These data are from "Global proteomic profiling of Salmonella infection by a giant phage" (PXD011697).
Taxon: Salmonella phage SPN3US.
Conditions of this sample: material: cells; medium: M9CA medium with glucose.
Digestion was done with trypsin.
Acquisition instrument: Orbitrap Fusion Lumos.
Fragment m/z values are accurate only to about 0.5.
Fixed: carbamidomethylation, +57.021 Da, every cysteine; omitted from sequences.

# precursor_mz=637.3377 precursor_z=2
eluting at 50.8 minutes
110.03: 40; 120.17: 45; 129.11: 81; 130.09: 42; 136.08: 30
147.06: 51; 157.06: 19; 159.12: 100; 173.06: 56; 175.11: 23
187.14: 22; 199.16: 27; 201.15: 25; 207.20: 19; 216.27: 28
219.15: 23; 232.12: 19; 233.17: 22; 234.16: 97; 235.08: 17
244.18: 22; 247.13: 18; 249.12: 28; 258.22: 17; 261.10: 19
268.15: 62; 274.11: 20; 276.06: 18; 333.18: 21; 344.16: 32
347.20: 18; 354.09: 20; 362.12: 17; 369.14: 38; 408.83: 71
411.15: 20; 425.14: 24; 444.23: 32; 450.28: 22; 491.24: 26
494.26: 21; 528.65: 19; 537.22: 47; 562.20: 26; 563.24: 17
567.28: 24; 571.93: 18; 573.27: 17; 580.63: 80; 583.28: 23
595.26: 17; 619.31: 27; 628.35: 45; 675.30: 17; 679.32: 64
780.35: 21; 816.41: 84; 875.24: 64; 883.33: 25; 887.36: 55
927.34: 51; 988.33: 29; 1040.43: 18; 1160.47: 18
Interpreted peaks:
y1	147.06
y2	234.16
y3	347.20
y4	494.26
y6	679.32
y7	816.41
y7^2	408.83
y8	887.36
y8^2	444.23
y9^2	537.22
y10	1160.47
y10^2	580.63
b2	201.15
b5	595.26
b7	780.35
b8	927.34
b9	1040.43
y1-H2O	129.11
b3-H2O	369.14
a2	173.06
a5	567.28
precursor-H2O^2	628.35
H immonium	110.03
F immonium	120.17
W immonium	159.12
Candidate: ISWAHGQFISK
Match probability: 99%
Molecular formula: C60H88N16O15 | Calculated monoisotopic mass: 1272.6615 Da | Mass error: -0.5 ppm | Intensity explained: 56% | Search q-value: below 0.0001 | Observed mass: 1272.661 Da